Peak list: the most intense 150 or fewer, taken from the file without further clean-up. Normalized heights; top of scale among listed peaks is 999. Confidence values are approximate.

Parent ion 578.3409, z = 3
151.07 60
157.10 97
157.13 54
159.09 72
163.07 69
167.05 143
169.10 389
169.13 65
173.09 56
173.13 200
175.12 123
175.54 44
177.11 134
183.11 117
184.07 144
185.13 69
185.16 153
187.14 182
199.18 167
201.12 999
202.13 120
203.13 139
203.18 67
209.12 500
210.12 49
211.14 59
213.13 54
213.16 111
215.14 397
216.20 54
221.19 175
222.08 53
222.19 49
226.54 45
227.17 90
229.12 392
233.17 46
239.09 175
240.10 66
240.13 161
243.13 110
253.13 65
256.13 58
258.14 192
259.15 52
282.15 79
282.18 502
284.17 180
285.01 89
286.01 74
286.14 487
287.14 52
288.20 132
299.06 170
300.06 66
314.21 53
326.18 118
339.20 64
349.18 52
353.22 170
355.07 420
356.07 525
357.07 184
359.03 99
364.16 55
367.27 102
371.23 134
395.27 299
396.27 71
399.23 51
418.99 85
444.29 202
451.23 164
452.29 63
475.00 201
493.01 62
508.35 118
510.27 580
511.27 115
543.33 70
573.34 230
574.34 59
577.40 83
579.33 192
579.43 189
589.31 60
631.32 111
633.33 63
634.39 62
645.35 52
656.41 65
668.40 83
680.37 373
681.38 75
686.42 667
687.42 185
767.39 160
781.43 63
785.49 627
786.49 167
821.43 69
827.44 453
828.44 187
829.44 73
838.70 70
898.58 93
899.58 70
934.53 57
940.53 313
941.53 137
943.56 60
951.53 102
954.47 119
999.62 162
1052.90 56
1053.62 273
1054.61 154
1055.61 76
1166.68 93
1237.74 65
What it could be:
1. DLGIPAIILFGIPEHK (confidence 0.99)
PTMs: none
Molecular formula: C83H133N19O21
Calculated mass: 1731.9923 Da
Matched intensity: 34%
Bonds covered: 10 of 15
Source protein: Delta-aminolevulinic acid dehydratase (hemB, O67876)
Taxon: Aquifex aeolicus
Peaks accounted for:
* 284.17 = y2
* 510.27 = y4
* 680.37 = y6
* 827.44 = y7
* 940.53 = y8
* 1166.68 = y10
* 1237.74 = y11
* 229.12 = b2
* 286.14 = b3
* 399.23 = b4
* 1053.62 = b10
* 201.12 = a2
* 258.14 = a3
* 282.18 = internal IPA
* 364.16 = internal PEH
* 395.27 = internal IPAI
* 508.35 = internal PAIIL
* 202.13 = a2 isotope
* 259.15 = a3 isotope
* 287.14 = b3 isotope
* 396.27 = internal IPAI isotope
* 511.27 = y4 isotope
* 681.38 = y6 isotope
* 828.44 = y7 isotope
* 829.44 = y7 2nd isotope
* 941.53 = y8 isotope
Probable second peptide in the scan: GVTLVIEGVLR (2+), giving b2 157.10, y1 175.12, y2 288.20, b4 371.23, y4 444.29, y5 573.34, y6 686.42, y7 785.49, y9 999.62

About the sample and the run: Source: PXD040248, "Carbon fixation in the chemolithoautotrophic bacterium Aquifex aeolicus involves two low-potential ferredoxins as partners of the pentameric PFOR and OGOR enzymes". Taxonomy: Aquifex aeolicus. Recorded for this sample: strain: VF5; material: cells; medium: SME mineral medium with thiosulfate under H2/CO2; time: late exponential phase; extract: total protein extract (5% SDS), S-Trap digestion. For digestion, trypsin was used. For these measurements the instrument was Q Exactive and fragmentation was done by HCD.